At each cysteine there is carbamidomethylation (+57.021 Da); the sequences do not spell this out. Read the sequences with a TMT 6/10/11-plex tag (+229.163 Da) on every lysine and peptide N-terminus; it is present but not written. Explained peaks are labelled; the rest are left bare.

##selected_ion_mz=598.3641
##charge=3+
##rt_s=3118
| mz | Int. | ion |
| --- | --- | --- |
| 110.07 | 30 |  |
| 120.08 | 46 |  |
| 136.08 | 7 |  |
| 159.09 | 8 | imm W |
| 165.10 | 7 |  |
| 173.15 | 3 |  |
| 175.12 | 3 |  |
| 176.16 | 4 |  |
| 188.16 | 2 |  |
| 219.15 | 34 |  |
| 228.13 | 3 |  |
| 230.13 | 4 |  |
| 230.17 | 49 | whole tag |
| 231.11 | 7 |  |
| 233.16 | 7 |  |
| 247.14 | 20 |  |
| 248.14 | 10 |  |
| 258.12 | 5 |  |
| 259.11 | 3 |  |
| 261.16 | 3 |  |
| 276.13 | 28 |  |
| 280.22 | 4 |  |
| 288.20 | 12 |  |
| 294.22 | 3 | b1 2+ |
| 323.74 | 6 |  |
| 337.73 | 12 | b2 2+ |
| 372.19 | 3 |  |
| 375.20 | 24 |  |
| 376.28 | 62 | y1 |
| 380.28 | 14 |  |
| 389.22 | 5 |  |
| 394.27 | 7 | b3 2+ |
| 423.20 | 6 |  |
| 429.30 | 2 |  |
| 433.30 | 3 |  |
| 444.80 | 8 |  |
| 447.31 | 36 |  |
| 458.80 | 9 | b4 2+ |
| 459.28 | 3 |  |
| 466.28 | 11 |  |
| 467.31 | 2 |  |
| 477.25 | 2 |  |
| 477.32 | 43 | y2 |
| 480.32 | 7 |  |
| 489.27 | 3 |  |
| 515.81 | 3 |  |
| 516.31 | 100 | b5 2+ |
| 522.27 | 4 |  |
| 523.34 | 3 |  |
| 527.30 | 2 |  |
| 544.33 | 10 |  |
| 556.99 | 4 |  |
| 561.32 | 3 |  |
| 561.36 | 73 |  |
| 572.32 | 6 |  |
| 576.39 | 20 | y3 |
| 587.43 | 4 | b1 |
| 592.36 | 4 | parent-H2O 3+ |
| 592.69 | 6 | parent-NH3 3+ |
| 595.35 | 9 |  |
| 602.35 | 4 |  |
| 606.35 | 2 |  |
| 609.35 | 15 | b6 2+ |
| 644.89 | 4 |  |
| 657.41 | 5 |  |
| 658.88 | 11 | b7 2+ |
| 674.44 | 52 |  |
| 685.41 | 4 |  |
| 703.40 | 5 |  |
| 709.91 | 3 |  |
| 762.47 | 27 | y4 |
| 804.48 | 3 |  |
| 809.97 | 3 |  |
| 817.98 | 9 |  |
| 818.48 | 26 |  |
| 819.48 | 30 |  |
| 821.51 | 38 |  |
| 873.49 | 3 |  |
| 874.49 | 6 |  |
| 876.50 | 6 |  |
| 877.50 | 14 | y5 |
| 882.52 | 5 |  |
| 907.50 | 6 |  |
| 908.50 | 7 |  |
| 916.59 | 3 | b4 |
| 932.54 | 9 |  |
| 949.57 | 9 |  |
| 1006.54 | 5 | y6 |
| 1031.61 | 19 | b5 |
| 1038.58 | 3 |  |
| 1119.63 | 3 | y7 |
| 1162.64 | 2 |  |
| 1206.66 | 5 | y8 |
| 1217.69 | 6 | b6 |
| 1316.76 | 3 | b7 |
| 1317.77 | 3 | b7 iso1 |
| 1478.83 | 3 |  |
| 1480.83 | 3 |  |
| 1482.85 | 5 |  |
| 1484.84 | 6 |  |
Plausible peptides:
1) KSLEDWVTK (confidence 0.99)
Modified residues: only the fixed ones
Theoretical neutral mass: 1792.0703 Da
Precursor error: +0.1 ppm
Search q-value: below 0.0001
Measured neutral mass: 1792.070 Da
Order not shown by the fragments: none

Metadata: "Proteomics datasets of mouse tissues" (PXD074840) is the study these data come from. Sample from Mus musculus. Sample conditions: strain: C57BL/6N; sex: male and female mixed in TMT set. Enzymatic digestion was performed using trypsin. MS2 spectra: HCD, acquired on Orbitrap Exploris 240.